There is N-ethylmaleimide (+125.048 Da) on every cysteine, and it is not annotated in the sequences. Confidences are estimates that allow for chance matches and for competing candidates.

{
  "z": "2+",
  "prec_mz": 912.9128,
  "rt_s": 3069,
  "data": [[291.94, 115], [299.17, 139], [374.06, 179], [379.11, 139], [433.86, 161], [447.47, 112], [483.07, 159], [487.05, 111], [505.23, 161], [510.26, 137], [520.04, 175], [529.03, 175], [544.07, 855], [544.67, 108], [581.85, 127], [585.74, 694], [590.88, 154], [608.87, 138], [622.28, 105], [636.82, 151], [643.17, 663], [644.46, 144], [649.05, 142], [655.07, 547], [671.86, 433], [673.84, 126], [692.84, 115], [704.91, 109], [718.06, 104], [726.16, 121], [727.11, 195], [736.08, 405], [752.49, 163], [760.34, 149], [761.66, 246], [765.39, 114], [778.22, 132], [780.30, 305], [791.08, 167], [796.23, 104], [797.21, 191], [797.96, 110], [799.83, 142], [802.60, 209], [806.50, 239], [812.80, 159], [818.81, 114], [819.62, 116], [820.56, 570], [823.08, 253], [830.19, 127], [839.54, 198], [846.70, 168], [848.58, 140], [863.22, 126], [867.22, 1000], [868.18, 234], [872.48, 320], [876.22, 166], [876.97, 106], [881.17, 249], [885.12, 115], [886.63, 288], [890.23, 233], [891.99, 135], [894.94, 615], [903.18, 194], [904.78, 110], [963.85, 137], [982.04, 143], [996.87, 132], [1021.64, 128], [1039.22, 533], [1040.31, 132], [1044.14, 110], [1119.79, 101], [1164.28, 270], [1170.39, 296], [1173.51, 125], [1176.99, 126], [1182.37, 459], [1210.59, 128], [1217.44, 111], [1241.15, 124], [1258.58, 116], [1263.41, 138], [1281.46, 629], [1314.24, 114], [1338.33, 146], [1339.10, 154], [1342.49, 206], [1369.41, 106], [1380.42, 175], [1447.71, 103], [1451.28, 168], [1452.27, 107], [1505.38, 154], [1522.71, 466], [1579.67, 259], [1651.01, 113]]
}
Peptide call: (-17.03)-QEIEGDMGDSHVGLQAR (almost certain, 99%)
Calculated monoisotopic mass: 1823.8108 Da | Precursor error: +0.1 ppm | Share of listed intensity explained: 42% | Bonds covered: 11 of 16 | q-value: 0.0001 | Observed mass: 1823.811 Da | Order not fixed by the main ion series: Q1-I3, G5-D6, G8-D9, A16-R17
Annotated peaks: 374.06 -> y3; 487.05 -> y4; 544.07 -> y5; 643.17 -> y6; 780.30 -> y7; 867.22 -> y8; 1039.22 -> y10; 1170.39 -> y11; 585.74 -> y11++; 1342.49 -> y13; 671.86 -> y13++; 736.08 -> y14++; 483.07 -> b4; 655.07 -> b6; 1182.37 -> b11; 1281.46 -> b12; 1338.33 -> b13; 1451.28 -> b14; 1579.67 -> b15; 1164.28 -> b11-H2O; 1263.41 -> b12-H2O; 868.18 -> y8 13C; 1040.31 -> y10 13C; 1452.27 -> b14 13C

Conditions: Proteolysis was carried out with trypsin. The peptide ions were fragmented by CID; the mass spectrometer was Orbitrap Fusion Lumos. Fragments were measured at unit resolution, so match them within 0.5 m/z.